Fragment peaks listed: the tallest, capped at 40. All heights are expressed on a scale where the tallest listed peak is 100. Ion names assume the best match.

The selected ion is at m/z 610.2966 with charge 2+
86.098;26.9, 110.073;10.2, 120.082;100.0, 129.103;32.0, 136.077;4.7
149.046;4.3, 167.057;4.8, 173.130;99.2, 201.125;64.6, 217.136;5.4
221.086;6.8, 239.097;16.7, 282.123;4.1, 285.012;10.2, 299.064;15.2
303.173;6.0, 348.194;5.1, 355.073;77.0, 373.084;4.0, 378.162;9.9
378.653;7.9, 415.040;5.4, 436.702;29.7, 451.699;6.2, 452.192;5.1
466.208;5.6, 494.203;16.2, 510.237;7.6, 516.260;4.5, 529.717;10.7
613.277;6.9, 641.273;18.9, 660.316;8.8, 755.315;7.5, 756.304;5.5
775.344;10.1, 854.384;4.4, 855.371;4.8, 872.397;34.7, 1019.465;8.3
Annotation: 120.082 [imm F] | 173.130 [a2] | 201.125 [b2] | 872.397 [y8] | 436.702 [y8 2+] | 86.098 [imm L/I] | 641.273 [int. PDSGHF] | 494.203 [int. PDSGH] | 110.073 [imm H] | 775.344 [y7] | 660.316 [y6] | 1019.465 [y9] | 510.237 [y9 2+] | 348.194 [b3] | 855.371 [y8-NH3] | 516.260 [y4] | 854.384 [y8-H2O] | 282.123 [int. SGH]
First choice: SIFPDSGHFNV
Chance of being right: 99%
Theoretical neutral mass: 1218.5669 Da; Precursor mass error: +9.6 ppm; Cleavages seen: 5 of 10; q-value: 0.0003; Neutral mass: 1218.579 Da

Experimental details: Taxonomy: Homo sapiens. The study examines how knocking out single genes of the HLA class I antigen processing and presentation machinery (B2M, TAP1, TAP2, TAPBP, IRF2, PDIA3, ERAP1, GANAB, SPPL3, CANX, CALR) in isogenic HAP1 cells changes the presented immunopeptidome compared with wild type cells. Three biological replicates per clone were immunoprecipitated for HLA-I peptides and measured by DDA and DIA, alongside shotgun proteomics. Sample conditions: strain: HAP1; material: cultured cells; extract: HLA class I immunopeptides (W6/32 immunoprecipitation). The peptides were measured without protease digestion. The instrument in this experiment was Q Exactive HF; ions were fragmented by HCD.